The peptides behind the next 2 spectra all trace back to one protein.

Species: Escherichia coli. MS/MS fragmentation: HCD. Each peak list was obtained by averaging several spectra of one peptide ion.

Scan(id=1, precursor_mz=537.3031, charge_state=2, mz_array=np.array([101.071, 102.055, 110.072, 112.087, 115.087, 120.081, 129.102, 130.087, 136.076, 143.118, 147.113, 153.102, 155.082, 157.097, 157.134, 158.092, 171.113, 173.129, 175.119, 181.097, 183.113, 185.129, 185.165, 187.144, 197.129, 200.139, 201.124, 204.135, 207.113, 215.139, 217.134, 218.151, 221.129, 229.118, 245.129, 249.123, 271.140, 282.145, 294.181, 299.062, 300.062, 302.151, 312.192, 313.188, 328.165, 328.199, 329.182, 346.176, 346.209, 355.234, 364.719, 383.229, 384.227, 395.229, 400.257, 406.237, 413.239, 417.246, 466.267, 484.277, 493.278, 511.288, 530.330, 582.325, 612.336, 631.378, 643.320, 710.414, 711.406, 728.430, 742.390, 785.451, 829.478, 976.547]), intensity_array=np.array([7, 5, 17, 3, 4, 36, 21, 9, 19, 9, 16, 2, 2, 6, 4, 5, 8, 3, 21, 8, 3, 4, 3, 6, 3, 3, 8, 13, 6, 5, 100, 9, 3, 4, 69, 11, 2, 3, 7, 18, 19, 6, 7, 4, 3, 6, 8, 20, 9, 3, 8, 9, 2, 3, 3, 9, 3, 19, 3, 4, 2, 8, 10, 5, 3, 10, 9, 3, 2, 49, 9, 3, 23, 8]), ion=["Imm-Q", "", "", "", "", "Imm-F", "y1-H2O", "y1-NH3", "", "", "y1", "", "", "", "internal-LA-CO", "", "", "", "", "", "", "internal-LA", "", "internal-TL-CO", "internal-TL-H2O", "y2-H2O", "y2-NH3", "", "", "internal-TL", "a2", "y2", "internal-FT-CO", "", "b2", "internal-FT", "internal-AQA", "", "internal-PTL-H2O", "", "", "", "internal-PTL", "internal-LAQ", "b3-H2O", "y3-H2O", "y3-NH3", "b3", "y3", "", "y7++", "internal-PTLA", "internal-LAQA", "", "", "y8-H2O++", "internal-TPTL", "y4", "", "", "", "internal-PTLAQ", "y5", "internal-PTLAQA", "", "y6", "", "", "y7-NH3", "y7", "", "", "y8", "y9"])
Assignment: PFTPTLAQAK (99%)

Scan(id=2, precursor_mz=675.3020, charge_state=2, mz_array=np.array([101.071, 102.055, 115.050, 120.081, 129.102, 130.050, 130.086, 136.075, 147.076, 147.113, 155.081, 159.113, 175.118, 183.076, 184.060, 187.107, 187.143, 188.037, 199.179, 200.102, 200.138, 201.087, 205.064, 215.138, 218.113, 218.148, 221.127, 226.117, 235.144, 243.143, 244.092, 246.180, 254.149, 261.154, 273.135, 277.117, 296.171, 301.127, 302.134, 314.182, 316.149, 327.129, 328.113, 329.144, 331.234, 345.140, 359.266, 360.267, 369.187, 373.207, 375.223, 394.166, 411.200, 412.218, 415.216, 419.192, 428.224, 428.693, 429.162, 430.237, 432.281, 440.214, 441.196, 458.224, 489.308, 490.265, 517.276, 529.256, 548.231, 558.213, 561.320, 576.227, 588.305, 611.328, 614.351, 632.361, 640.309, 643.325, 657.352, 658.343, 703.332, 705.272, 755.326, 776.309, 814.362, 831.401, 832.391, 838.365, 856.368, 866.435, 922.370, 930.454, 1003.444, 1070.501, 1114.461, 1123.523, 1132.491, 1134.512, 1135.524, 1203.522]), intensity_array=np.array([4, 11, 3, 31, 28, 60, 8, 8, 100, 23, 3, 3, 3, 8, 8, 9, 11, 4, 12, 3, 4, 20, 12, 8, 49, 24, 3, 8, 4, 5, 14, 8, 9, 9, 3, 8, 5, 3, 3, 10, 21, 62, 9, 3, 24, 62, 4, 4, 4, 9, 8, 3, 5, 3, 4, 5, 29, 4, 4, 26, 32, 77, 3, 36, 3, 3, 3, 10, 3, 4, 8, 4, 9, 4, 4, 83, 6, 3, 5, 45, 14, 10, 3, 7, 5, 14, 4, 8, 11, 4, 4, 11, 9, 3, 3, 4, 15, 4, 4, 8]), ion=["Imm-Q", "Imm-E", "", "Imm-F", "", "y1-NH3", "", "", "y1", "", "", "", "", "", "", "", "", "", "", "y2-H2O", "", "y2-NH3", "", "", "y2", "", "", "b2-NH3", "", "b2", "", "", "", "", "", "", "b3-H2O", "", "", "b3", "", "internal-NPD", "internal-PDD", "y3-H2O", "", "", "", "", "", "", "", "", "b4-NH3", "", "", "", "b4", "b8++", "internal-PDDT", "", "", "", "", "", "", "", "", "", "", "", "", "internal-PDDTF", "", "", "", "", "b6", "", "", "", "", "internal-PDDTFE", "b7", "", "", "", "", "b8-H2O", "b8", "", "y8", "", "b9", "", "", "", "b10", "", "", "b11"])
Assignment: NKANPDDTFEAQ (99%)

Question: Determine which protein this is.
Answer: Uncharacterized oxidoreductase YhhX (yhhX, P46853).

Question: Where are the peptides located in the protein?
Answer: PFTPTLAQAK (97-106), NKANPDDTFEAQ (202-213).

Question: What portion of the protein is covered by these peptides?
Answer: 22 of 345 residues covered (6%).